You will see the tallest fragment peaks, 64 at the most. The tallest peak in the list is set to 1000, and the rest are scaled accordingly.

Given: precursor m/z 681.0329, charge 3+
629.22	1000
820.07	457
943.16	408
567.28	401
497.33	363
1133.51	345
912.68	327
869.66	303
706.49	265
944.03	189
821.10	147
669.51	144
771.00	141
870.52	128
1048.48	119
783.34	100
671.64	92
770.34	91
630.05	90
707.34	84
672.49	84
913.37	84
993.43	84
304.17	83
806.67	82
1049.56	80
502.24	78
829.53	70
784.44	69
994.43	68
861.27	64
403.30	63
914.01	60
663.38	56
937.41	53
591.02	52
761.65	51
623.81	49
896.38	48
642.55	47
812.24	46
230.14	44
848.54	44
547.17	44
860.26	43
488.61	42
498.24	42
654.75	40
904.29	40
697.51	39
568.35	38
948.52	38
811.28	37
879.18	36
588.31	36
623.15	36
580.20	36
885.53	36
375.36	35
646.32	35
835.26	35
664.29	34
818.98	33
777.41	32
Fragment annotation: y6 (669.51), y7 +N (783.34), y8 +L (896.38), y9 +P (993.43), y9++ (497.33), y13++ (706.49), y14++ +K (770.34), y15++ +V (820.07), y16++ +V (869.66), y17++ +F (943.16), b3 +GVF (304.17), b4 +V (403.30), b5 +V (502.24), b9 (885.53), b10 +Y (1048.48), b17++ (912.68), y11++ or y17+++ (629.22), y9 isotope (994.43), b10 isotope (1049.56)
Top candidate: GVFVVKPGTYPLNNHAEAK (prob. 99%)
Mods: none
Molecular formula: C94H145N25O26
Monoisotopic mass: 2040.0793 Da
Precursor mass error: -1.2 ppm
Share of listed intensity explained: 55%
Cleavages seen: 11 of 18
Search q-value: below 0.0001
Precursor neutral mass: 2040.077 Da
Residues the ladder does not order: G1-V2, P7-T9, N14-E17, A18-K19

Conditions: The sample was obtained from Magallana gigas. Sample conditions: material: gill mitochondria; extract: phosphoprotein-enriched mitochondrial proteins. Protease: trypsin. Expect fragment mass errors of up to 0.5 m/z.